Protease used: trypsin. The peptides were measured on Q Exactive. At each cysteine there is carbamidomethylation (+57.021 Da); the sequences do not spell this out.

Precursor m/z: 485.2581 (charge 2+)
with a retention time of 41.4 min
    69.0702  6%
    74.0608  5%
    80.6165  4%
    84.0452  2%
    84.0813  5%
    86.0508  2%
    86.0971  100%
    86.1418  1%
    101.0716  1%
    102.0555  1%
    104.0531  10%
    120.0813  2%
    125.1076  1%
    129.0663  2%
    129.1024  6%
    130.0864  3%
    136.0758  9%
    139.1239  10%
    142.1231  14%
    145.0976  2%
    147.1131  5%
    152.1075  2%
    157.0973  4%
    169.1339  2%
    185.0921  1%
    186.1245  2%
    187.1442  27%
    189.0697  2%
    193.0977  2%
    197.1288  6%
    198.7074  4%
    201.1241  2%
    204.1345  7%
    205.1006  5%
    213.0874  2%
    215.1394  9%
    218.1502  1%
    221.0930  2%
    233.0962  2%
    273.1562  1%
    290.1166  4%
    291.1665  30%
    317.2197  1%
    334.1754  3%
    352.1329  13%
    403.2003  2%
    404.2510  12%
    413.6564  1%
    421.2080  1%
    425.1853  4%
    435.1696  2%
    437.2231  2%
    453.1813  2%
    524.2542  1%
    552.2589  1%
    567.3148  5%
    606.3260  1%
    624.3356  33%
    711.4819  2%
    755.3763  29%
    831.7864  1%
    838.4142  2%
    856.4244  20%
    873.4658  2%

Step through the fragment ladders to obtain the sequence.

Precursor record: m/z 485.2581 | charge 2+ | neutral mass 968.502 Da.

y series, read from the C-terminus, starting from water plus a proton (19.018):
y1 147.1131: +128.0953 = K
y2 204.1345: +57.0214 = G
y3 291.1665: +87.0320 = S
y4 404.2510: +113.0845 = L/I
y5 567.3148: +163.0638 = Y
y6 624.3356: +57.0208 = G
y7 755.3763: +131.0407 = M
y8 856.4244: +101.0481 = T
MH+ exceeds the last y ion by 113.08, corresponding to L/I

b series, N-terminal residue first, counted from a proton (1.007):
b2 215.1394: +214.1321 = tentatively L/I + T, order unknown
b4 403.2003: +188.0609 = tentatively G + M, or S + T, order unknown

The match is ITMGYLSGK (calculated mass 968.500 Da). The masses do not tell L from I, so that choice is not read from the ladders.

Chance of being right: 99%
Ion assignments: 74.0608 [immonium T]; 84.0813 [immonium K-NH3]; 86.0971 [immonium L/I]; 104.0531 [immonium M]; 129.1024 [y1-H2O]; 130.0864 [y1-NH3]; 136.0758 [immonium Y]; 147.1131 [y1]; 186.1245 [y2-H2O]; 187.1442 [a2]; 189.0697 [internal MG]; 193.0977 [internal GY-CO]; 197.1288 [b2-H2O]; 201.1241 [internal LS]; 204.1345 [y2]; 205.1006 [internal TM-CO]; 215.1394 [b2]; 221.0930 [internal GY]; 233.0962 [internal TM]; 273.1562 [y3-H2O]; 290.1166 [internal TMG]; 291.1665 [y3]; 334.1754 [internal GYL]; 352.1329 [internal MGY]; 403.2003 [b4]; 404.2510 [y4]; 421.2080 [internal GYLS]; 453.1813 [internal TMGY]; 567.3148 [y5]; 606.3260 [y6-H2O]; 624.3356 [y6]; 755.3763 [y7]; 838.4142 [y8-H2O]; 856.4244 [y8]